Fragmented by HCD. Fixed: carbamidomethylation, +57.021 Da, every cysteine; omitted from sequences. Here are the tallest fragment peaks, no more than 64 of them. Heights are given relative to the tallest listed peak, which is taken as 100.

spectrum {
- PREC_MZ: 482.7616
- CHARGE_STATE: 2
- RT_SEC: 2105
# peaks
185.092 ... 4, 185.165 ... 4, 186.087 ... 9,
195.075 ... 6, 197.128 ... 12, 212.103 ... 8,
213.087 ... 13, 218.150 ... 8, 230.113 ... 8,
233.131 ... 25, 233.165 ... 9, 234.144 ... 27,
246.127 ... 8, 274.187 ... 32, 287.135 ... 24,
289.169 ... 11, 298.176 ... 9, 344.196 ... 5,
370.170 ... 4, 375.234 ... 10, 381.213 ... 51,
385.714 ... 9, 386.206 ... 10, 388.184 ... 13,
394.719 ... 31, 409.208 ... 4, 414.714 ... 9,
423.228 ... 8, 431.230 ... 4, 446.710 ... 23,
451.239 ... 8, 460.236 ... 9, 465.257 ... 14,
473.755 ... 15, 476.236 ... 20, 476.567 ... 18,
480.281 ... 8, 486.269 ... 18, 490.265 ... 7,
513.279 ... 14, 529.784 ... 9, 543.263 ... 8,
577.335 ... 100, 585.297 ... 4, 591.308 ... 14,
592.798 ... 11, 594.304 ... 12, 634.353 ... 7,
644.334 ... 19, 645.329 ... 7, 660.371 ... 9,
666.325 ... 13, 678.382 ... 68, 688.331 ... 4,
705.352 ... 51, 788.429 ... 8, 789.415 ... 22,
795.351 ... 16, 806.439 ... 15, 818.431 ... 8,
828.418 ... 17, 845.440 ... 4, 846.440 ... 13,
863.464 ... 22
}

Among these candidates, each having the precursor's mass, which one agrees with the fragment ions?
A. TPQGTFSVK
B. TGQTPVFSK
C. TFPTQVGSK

Pick B, TGQTPVFSK. Matched b and y ions by option: 2 for A, 10 for B and 2 for C.

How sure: 0.99
Peak labels: y5 (577.335), y6 (678.382), y3 (381.213), y7-H2O(2+) (394.719), y2 (234.144), b3 (287.135), y7-NH3 (789.415), y8 (863.464), y7 (806.439), precursor-H2O(2+) (473.755), y8-NH3 (846.440), b4 (388.184), int(PV) (197.128), y5(2+) (289.169), y6-H2O (660.371), int(GQ) (186.087), int(TPV) (298.176), int(QT-H2O) (212.103), y8-H2O(2+) (423.228), int(QT) (230.113), y4 (480.281), y7-H2O (788.429), int(PVF) (344.196), int(PVFS) (431.230), y8-H2O (845.440), b4-H2O (370.170)